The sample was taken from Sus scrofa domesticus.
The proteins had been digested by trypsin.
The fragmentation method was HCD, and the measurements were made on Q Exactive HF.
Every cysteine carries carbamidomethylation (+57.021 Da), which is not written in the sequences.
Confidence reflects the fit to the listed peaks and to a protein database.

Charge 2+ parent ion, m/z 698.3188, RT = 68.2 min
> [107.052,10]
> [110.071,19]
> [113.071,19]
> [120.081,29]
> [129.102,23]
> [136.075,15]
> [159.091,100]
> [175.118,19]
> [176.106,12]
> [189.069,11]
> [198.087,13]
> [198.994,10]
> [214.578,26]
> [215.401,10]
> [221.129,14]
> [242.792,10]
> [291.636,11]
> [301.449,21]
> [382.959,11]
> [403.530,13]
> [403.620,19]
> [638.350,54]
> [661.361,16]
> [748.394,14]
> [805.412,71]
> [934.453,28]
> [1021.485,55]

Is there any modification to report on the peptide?
No, there is none to report.

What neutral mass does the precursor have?
It is 1394.623 Da, since (m/z − 1.00728) × 2 gives that value.

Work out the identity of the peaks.
immonium W 159.091
y1 175.118
b2 189.069
y6 661.361
y7 748.394
y8 805.412
y9 934.453
y10 1021.485

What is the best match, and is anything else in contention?
GMWSEGSGSQTIR, probability 99%

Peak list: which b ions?
b2.

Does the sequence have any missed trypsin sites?
Zero.

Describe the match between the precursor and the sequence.
The mass error is -1.3 ppm, as the calculated m/z is 698.3197.

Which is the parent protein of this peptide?
Staphylococcal nuclease domain-containing protein (SND1, A0A8D1MXM2), residues 162 to 174; number of other genes with the same peptide: 2.